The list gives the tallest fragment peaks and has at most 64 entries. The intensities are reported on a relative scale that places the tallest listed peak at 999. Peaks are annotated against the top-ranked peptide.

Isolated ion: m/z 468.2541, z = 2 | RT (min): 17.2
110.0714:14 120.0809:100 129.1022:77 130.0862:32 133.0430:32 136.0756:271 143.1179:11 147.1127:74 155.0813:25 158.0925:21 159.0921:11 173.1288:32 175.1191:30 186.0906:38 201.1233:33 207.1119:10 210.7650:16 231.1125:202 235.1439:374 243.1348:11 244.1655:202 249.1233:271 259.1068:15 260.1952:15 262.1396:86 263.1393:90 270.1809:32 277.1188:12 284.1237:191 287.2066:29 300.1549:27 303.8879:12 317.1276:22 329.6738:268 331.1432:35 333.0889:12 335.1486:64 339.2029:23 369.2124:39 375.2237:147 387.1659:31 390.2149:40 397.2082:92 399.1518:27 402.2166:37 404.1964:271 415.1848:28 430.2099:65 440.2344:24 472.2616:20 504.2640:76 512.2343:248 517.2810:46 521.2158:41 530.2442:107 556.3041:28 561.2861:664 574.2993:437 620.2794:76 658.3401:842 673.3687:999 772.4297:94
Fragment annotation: [(673.3687, "y6"), (574.2993, "y5"), (235.1439, "a2"), (136.0756, "Y immonium"), (404.1964, "y3"), (244.1655, "y2"), (772.4297, "y7"), (263.1393, "b2"), (129.1022, "y1-H2O"), (147.1127, "y1"), (430.2099, "VGIC(+57.02) internal"), (517.2810, "y4"), (331.1432, "GIC(+57.02) internal"), (270.1809, "VGI internal"), (133.0430, "C(cam) immonium"), (130.0862, "y1-NH3"), (387.1659, "y3-NH3")]
Proposed peptides:
#1 YVVGIC(+57.02)PK: 0.99
Intensity explained: 43%
Bonds covered: 7 of 7
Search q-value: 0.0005
Precursor neutral mass: 934.494 Da

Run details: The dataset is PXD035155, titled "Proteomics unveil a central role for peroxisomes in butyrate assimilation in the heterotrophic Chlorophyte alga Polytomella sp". Species of origin: Polytomella sp. SAG 198.80. Sample details: strain: SAG 198.80; material: cells; medium: HAP medium with acetate (1 gC/L); time: exponential growth phase. The proteins underwent trypsin digestion. Mass spectrometer used: Q Exactive HF.